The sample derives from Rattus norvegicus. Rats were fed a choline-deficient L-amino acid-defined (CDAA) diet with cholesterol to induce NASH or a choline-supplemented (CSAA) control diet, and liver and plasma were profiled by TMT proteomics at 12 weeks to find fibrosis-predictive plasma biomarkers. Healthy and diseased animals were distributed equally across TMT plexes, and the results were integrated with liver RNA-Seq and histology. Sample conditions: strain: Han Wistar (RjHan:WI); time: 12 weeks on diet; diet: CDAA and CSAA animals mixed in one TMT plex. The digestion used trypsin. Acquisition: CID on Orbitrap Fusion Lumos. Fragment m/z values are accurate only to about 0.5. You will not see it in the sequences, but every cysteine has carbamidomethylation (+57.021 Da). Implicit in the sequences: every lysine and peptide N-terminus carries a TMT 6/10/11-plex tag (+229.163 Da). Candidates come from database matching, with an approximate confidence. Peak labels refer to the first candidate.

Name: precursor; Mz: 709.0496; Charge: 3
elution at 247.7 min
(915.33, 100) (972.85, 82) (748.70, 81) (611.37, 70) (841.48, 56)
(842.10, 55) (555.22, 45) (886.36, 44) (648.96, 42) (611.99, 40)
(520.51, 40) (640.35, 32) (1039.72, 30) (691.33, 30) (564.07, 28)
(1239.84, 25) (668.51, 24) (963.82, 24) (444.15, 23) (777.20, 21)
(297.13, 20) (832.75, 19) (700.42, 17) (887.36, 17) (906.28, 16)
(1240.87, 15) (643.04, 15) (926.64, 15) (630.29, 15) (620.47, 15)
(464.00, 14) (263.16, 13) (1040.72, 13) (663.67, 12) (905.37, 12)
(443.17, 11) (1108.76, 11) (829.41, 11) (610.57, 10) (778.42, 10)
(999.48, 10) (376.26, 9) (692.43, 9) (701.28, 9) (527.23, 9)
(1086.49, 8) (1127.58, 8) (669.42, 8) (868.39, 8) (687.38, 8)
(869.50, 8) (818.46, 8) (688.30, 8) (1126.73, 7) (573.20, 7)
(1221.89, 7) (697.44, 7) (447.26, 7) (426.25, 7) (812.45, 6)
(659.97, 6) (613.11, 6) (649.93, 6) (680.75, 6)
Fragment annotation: {"297.13": "y2", "444.15": "y3", "573.20": "y4", "630.29": "y5", "701.28": "y6", "829.41": "y7", "886.36": "y8", "999.48": "y9", "1086.49": "y10", "668.51": "b4", "926.64": "b8", "464.00": "b8²⁺", "1039.72": "b9", "520.51": "b9²⁺", "1126.73": "b10", "564.07": "b10²⁺", "1239.84": "b11", "620.47": "b11²⁺", "648.96": "b12²⁺", "748.70": "b14²⁺", "777.20": "b15²⁺", "841.48": "b16²⁺", "915.33": "b17²⁺", "972.85": "b18²⁺", "426.25": "y3-H2O", "868.39": "y8-H2O", "1108.76": "b10-H2O", "1221.89": "b11-H2O", "611.37": "b11-H2O²⁺", "832.75": "b16-H2O²⁺", "906.28": "b17-H2O²⁺", "697.44": "a5", "555.22": "y4-H2O or b10-H2O²⁺", "669.42": "b4 isotope", "887.36": "y8 isotope", "1040.72": "b9 isotope", "1240.87": "b11 isotope"}
First choice: VLILGSGGLSIGQAGEFDY (99%)
Formula: C94[13C]4H154N21[15N]O30 | Calculated monoisotopic mass: 2124.1306 Da | Bonds covered: 12 of 18 | Precursor neutral mass: 2124.127 Da | Cleavage: one end was not made by the enzyme